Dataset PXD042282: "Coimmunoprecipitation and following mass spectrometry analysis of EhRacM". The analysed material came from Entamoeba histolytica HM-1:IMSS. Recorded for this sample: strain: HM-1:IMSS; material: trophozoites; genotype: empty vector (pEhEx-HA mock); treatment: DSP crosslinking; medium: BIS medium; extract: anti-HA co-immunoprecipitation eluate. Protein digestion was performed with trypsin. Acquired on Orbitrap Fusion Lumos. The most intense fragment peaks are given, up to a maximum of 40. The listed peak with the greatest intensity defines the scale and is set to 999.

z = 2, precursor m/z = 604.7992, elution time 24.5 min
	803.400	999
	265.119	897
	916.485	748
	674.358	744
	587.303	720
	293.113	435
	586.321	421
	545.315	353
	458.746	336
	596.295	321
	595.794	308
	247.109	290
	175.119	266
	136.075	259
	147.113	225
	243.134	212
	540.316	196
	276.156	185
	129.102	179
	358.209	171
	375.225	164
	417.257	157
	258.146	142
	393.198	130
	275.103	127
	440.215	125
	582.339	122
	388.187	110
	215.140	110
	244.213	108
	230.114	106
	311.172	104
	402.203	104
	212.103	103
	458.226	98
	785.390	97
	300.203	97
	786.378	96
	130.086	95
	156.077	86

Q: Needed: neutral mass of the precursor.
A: 1207.584 Da, from (m/z − 1.00728) × 2.

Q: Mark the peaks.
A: y_1 +R (175.12), y_3 +NK (417.26), y_4 +Q (545.32), y_5 +E (674.36), y_6 +E (803.40), y_6++ (402.20), y_7 +L (916.49), y_7++ (458.75), b_2 +EY (293.11), y_6-H2O (785.39), y_6-NH3 (786.38), y_6-H2O++ (393.20), b_2-H2O (275.10), b_3-H2O (388.19), a_2 (265.12), precursor-H2O++ (595.79), int. LE-CO (215.14), int. LE (243.13), imm. Y (136.08), precursor-H2O++ M+1 (596.30)

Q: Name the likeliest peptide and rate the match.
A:
  EYLEEQNKR (confidence 99%)

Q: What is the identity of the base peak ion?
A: That's y_6 at m/z 803.400, in other words the last 6 residues (EEQNKR), charge 1+.

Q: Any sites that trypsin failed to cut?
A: Missed cleavage count: 1; located after K8.

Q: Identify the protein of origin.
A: Uncharacterized protein (EHI_025370, C4M324), residues 172 to 180.

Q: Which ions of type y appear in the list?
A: y1, y3, y4, y5, y6 and y7.